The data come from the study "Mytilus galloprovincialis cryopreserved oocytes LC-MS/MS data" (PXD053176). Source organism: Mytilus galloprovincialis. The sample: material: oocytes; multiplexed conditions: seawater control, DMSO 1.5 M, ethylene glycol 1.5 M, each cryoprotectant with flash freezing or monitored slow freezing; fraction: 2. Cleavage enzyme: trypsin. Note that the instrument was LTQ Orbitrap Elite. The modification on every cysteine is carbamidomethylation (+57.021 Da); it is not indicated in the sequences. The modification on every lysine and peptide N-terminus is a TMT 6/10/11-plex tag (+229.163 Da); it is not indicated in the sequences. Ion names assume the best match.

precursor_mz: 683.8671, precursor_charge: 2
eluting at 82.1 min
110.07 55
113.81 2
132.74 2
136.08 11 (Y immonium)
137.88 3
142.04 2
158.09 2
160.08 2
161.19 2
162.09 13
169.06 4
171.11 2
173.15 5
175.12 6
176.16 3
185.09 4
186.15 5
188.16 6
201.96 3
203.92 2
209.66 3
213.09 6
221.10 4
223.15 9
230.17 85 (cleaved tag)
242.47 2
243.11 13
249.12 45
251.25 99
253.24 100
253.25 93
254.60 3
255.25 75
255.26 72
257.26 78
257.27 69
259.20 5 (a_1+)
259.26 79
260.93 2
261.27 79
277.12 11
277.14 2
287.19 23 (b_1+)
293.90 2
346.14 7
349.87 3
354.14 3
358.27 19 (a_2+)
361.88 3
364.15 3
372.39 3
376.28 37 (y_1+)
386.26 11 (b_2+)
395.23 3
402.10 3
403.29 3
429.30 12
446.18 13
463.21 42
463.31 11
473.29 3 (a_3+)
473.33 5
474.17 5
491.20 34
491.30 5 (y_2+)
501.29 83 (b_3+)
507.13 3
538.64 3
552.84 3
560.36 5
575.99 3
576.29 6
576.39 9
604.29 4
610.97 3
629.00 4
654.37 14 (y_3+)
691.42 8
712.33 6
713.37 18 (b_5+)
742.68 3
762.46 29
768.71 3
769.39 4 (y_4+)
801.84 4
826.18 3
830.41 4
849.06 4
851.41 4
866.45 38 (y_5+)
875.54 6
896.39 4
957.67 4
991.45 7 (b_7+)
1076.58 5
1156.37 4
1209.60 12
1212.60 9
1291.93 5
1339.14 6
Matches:
1. GVDPDYDK | confident
Modifications: only the fixed ones
Monoisotopic mass: 1365.7182 Da
Precursor mass error: +1.1 ppm